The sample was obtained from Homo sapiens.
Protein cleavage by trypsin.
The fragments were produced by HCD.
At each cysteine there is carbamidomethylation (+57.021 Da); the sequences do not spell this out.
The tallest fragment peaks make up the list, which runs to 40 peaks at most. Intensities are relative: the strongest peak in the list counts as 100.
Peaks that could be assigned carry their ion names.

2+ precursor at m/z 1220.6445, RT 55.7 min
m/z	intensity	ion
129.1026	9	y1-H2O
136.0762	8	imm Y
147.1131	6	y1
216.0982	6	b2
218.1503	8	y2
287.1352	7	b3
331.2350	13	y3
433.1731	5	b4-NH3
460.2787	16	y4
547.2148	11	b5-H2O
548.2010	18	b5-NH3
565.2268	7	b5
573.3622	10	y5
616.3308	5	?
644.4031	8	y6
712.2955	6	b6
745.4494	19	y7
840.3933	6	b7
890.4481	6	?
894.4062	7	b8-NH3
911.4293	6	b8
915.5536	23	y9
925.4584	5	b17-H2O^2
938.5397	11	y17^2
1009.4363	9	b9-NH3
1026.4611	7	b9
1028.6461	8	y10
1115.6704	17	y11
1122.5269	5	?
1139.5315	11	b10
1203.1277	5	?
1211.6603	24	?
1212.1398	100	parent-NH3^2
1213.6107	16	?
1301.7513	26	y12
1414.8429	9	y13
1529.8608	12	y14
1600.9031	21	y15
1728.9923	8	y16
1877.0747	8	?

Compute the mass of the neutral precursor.
The neutral mass is 2439.274 Da, from (m/z − 1.00728) × 2.

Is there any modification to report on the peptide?
No, none to report.

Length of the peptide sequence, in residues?
Peptide length = 22 residues.

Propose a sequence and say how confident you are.
* QSAYDFKADIWSLGITAIELAK [0.99]

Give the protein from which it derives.
Serine/threonine-protein kinase 25 (STK25, O00506), residues 189 to 210.

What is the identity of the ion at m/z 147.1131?
m/z 147.1131 is identified as y1, representing the last residue (K), charge 1+.